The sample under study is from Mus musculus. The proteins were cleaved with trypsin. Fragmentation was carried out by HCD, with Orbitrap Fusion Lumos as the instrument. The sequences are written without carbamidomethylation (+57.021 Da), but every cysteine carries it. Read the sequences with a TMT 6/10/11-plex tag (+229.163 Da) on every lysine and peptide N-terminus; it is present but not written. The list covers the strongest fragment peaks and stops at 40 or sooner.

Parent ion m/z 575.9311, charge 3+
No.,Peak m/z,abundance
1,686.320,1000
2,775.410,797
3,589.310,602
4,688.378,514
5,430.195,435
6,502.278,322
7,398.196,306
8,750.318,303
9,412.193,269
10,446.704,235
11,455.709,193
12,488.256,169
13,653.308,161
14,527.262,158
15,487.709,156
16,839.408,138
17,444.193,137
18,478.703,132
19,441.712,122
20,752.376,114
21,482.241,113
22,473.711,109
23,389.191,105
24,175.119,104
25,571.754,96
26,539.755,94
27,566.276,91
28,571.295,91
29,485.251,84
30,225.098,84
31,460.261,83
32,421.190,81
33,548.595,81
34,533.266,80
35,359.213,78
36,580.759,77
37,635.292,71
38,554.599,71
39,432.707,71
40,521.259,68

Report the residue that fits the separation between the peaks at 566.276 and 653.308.
It works out to 87.032, which fits serine (S) (residue mass 87.032).

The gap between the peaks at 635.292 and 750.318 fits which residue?
Measured gap 115.026 versus residue mass 115.027: a match to aspartate (D).

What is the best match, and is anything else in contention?
EEM(ox)DHSVSPFM(ox)R
Confidence: 0.99

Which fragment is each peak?
175.12 y1+; 359.21 b1+; 444.19 b5++; 460.26 a2+; 478.70 b6-H2O++; 487.71 b6++; 488.26 b2+; 502.28 y4-CH4SO+; 554.60 precursor-CH4SO+++; 566.28 y4+; 571.30 b3-CH4SO+; 571.75 b8-H2O++; 580.76 b8++; 589.31 y5-CH4SO+; 635.29 b3+; 653.31 y5+; 686.32 b4-CH4SO+; 688.38 y6-CH4SO+; 750.32 b4+; 752.38 y6+; 775.41 y7-CH4SO+; 839.41 y7+